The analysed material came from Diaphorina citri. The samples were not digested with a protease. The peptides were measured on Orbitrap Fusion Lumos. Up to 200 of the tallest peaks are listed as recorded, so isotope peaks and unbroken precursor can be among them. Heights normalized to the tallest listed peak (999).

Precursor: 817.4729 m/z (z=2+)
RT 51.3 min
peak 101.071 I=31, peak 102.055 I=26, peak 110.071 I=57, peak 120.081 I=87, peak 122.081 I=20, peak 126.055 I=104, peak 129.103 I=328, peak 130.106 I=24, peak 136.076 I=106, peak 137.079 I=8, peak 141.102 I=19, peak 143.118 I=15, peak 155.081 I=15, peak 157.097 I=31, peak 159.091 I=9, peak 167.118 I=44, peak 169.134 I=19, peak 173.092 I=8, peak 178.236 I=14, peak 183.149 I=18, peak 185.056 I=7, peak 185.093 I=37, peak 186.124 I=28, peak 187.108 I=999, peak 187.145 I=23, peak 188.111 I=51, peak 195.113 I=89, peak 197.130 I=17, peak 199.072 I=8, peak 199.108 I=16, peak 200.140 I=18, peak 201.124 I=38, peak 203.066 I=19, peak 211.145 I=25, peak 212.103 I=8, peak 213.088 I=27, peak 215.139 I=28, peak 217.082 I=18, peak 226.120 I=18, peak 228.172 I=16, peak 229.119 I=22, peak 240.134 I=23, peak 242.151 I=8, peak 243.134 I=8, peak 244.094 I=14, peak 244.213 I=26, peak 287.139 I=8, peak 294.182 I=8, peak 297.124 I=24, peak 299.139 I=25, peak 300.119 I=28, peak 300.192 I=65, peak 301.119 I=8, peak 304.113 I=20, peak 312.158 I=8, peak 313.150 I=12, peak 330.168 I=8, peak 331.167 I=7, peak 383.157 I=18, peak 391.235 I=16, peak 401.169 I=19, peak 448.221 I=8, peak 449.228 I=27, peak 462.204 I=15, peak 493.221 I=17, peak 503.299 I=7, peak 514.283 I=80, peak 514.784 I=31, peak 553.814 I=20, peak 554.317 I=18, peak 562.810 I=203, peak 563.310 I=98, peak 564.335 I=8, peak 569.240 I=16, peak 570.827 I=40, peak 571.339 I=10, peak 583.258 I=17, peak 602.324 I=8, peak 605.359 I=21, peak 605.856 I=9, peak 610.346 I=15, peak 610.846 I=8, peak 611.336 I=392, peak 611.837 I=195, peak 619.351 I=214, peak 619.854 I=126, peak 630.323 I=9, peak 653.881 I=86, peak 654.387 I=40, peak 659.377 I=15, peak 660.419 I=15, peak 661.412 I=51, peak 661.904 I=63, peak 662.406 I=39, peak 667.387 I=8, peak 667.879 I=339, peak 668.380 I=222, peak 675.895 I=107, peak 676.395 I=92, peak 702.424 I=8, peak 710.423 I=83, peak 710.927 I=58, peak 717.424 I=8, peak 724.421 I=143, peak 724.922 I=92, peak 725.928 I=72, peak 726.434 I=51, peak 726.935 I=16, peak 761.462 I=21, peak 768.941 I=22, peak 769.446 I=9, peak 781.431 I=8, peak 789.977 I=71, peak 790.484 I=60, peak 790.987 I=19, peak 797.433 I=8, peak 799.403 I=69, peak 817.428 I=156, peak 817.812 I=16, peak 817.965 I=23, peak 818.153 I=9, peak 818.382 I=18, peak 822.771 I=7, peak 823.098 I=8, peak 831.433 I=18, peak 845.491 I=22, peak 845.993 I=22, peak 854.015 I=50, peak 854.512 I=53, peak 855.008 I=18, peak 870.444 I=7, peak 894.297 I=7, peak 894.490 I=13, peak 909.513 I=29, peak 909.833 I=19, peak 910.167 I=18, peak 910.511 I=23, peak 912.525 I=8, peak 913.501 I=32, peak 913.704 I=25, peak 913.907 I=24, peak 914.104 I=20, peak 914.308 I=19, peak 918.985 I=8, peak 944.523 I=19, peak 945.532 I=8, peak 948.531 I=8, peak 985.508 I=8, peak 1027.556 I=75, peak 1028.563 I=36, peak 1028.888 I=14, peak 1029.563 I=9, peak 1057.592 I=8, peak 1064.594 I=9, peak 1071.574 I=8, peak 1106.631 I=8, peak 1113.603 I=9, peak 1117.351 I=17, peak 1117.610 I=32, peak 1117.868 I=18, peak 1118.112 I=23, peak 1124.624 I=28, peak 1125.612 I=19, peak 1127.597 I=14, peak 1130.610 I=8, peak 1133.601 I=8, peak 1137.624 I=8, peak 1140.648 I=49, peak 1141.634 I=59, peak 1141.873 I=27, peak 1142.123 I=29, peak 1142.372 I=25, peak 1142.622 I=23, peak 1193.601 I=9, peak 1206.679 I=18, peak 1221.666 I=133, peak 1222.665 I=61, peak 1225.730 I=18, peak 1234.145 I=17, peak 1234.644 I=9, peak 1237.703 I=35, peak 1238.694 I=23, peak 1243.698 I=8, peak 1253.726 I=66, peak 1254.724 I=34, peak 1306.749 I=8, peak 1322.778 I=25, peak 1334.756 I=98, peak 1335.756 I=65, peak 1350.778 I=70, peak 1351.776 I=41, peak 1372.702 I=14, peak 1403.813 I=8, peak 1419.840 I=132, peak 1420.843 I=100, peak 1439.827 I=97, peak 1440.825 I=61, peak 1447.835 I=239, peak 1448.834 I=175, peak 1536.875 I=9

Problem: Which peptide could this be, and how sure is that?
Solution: {"PPPVIRTPFTDLLPA": 0.99}

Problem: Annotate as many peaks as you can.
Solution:
y2 +PA 187.11
y3 +L 300.19
y11 1243.70
y13 +PV 1439.83
y14 +P 1536.88
y14^2+ 768.94
b2 +PP 195.11
b4 +PV 391.24
b6 +IR 660.42
b7 +T 761.46
b9^2+ +PF 503.30
b10 +T 1106.63
b11 +D 1221.67
b11^2+ 611.34
b12 +L 1334.76
b12^2+ 667.88
b13 +L 1447.84
b13^2+ 724.42
y10-NH3 1113.60
a2 167.12
a12 1306.75
a13 1419.84
int(PV-CO) 169.13
int(LP-CO) 183.15
int(PV) 197.13
int(TD-H2O) 199.07
int(TP) 199.11
int(DL-CO) 201.12
int(LP) 211.15
int(TD) 217.08
int(DL) 229.12
int(PPV) 294.18
int(TDL-H2O) 312.16
int(TDL) 330.17
imm(F) 120.08
y2 iso1 188.11
b11^2+ iso1 611.84
b12^2+ iso1 668.38
b13^2+ iso1 724.92
y14^2+ iso1 769.45
b11 iso1 1222.67
b12 iso1 1335.76
a13 iso1 1420.84
y13 iso1 1440.83
b13 iso1 1448.83

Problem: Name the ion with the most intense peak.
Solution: m/z 187.108 = y2; the last 2 residues (PA), charge 1+.